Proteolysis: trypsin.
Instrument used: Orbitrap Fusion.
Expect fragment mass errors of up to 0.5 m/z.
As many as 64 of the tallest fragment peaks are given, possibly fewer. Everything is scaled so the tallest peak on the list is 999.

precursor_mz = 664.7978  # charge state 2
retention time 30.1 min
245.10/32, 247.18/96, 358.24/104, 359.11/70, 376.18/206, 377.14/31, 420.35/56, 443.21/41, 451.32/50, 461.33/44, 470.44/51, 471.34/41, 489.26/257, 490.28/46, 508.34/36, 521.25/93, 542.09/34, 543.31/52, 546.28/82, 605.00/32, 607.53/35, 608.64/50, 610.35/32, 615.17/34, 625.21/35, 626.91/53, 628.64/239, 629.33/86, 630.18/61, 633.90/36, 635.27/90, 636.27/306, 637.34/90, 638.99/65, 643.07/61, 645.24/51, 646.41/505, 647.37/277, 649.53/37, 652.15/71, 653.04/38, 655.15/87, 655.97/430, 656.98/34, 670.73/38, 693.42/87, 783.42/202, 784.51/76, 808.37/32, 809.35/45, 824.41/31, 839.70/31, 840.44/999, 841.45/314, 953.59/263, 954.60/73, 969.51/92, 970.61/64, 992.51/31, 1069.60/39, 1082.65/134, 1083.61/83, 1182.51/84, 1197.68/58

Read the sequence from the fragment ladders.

The precursor has m/z 664.7978 and charge 2+, which gives a neutral mass of 1327.581 Da.

The y ions, taken from the C-terminus, build up from water plus a proton (19.018):
y(n) 420.35: +401.33 = a gap that this step does not resolve
y(n) 521.25: +100.90 = T
y(n) 636.27: +115.02 = D
y(n) 783.42: +147.15 = F
y(n) 840.44: +57.02 = G
y(n) 953.59: +113.15 = L/I
y(n) 1082.65: +129.06 = E
y(n) 1197.68: +115.03 = D
How far from the last y ion to MH+? 130.91 = M

b-ion ladder, read starting at the N-terminus, from a single proton (1.007):
b2 247.18: +246.17 = a gap that may be D + M, or F + V, or M(+15.99) + V (this step gives no order)
b3 376.18: +129.00 = E
b4 489.26: +113.08 = L/I
b5 546.28: +57.02 = G
b6 693.42: +147.14 = F
b7 808.37: +114.95 = D
b(n) 1182.51: +374.14 = a gap that this step does not resolve
(MH+ - H2O) less the final b ion: 128.07 = K/Q

The complement of y 420.35 lies 273.26 from b 1182.51: a gap that may be C(+57.02) + L/I, or S + W (this step gives no order)

Result: MDELGFDT[273.26](K/Q), incomplete where a mass is shown. L is written for L/I.

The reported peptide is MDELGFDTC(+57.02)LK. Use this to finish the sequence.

273.26: C(+57.02)L, 273.115 by calculation
Calculated mass 1327.579 Da; observed 1327.581 Da.

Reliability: confident, 99%
Fragment matches:
247.18	b2
358.24	b3-H2O
376.18	b3
377.14	b3+i
420.35	y3
461.33	a4
489.26	b4
490.28	b4+i
521.25	y4
546.28	b5
636.27	y5
637.34	y5+i
655.97	p-H2O^2
693.42	b6
783.42	y6
784.51	y6+i
808.37	b7
840.44	y7
841.45	y7+i
953.59	y8
954.60	y8+i
1082.65	y9
1083.61	y9+i
1182.51	b10
1197.68	y10